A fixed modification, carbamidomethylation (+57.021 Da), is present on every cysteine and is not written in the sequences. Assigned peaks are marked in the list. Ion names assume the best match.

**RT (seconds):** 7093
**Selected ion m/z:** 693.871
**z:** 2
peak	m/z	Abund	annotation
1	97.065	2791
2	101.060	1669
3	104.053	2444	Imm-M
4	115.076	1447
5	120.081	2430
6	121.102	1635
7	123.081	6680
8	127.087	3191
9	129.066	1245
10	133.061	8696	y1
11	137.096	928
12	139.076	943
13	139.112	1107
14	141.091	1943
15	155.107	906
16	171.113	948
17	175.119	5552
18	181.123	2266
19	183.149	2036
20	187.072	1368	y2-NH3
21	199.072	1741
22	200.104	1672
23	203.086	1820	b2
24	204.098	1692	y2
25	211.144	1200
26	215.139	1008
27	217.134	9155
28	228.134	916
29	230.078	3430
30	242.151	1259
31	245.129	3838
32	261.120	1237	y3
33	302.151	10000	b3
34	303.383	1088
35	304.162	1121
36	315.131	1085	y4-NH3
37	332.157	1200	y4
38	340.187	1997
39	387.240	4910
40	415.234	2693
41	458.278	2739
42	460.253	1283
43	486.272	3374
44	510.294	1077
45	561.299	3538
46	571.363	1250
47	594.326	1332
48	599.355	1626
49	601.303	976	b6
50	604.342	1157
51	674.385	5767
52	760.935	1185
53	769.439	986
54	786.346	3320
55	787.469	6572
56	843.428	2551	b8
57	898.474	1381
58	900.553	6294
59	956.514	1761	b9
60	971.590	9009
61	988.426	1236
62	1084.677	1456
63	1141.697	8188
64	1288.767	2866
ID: MAVGEILEIVAGAN
ID confidence: high, 99%
Molecular formula: C60H103N15O20S | Backbone bonds with an ion: 9 of 13 | Termini: one end was not made by the enzyme | Residues the ladder does not order: M1-A2, G4-I6, L7-E8

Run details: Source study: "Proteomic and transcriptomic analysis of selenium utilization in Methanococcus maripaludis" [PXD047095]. The biological source of the sample is Methanococcus maripaludis. Sample details: strain: JJ (DSM 2067); genome: CP026606; material: cells; medium: McSe medium. Proteolytic enzyme: trypsin. MS/MS on Q Exactive, fragmentation by HCD.